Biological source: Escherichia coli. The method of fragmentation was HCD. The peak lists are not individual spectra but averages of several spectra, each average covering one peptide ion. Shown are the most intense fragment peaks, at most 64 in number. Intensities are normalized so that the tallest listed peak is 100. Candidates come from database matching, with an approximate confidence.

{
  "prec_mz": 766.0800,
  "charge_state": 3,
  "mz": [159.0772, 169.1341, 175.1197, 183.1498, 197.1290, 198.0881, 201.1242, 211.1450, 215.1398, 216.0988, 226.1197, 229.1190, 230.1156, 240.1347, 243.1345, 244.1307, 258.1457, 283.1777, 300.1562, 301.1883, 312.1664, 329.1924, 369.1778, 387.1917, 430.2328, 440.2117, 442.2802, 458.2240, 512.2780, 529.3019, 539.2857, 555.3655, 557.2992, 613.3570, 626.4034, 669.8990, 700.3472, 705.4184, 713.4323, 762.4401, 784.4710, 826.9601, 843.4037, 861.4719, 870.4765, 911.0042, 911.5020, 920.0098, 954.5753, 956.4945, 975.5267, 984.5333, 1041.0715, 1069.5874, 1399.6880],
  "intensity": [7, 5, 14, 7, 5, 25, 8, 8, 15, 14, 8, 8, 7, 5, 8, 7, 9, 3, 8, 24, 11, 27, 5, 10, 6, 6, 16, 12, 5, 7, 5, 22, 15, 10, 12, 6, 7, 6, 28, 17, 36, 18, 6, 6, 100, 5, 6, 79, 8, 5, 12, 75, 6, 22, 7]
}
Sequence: ASGLEVSENAIRDGIASAILPGR, probability 0.99
Modified residues: none
Formula: C97H166N30O34
Monoisotopic mass: 2295.2183 Da
Intensity explained: 85%
Cleavages seen: 18 of 22
Source protein: Dihydrofolate synthase/folylpolyglutamate synthase (folC, P08192)
Species: Escherichia coli
Peak identities: 175.1197 (y1) | 442.2802 (y4) | 555.3655 (y5) | 626.4034 (y6) | 713.4323 (y7) | 784.4710 (y8) | 954.5753 (y10) | 613.3570 (y12^2) | 669.8990 (y13^2) | 705.4184 (y14^2) | 762.4401 (y15^2) | 826.9601 (y16^2) | 870.4765 (y17^2) | 920.0098 (y18^2) | 1041.0715 (y20^2) | 159.0772 (b2) | 216.0988 (b3) | 458.2240 (b5) | 557.2992 (b6) | 1399.6880 (b14) | 700.3472 (b14^2) | 984.5333 (b20^2) | 312.1664 (y3-17) | 861.4719 (y17-18^2) | 911.0042 (y18-18^2) | 911.5020 (y18-17^2) | 198.0881 (b3-18) | 440.2117 (b5-18) | 539.2857 (b6-18) | 975.5267 (b20-18^2) | 430.2328 (a5) | 529.3019 (a6) | 183.1498 (internal LP-28) | 201.1242 (internal EV-28) | 211.1450 (internal LP) | 215.1398 (internal LE-28) | 229.1190 (internal EV) | 230.1156 (internal ASA) | 240.1347 (internal SGL-18) | 243.1345 (internal LE) | 258.1457 (internal SGL) | 300.1562 (internal GLE) | 387.1917 (internal SGLE)